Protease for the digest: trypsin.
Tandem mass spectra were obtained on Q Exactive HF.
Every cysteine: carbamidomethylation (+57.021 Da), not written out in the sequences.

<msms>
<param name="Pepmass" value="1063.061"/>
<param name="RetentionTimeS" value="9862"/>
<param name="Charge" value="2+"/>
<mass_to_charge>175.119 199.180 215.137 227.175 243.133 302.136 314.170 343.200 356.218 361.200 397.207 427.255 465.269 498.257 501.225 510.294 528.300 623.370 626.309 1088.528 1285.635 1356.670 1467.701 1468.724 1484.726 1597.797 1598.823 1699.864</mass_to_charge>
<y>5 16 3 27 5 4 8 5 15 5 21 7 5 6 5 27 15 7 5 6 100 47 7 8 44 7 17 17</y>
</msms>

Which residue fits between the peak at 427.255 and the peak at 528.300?
The gap comes to 101.045. The residue that fits is threonine (T), residue mass 101.048.

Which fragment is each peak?
175.119 -> y1 +R | 361.200 -> y2 +W | 498.257 -> y3 +H | 626.309 -> y4 +Q | 1285.635 -> y10 | 1356.670 -> y11 +A | 1484.726 -> y12 +Q | 1597.797 -> y13 +I | 227.175 -> b2 +LL | 356.218 -> b3 +E | 427.255 -> b4 +A | 528.300 -> b5 +T | 1467.701 -> y12-NH3 | 510.294 -> b5-H2O | 623.370 -> b6-H2O | 199.180 -> a2 | 215.137 -> internal TI | 243.133 -> internal LE | 314.170 -> internal LEA

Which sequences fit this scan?
LLEATIQAPTSFNIQHWR, 99%

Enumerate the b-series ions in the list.
b2, b3, b4 and b5.

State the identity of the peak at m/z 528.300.
Ion: b5. m/z: 528.300. Corresponds to the first 5 residues (LLEAT), charge 1+.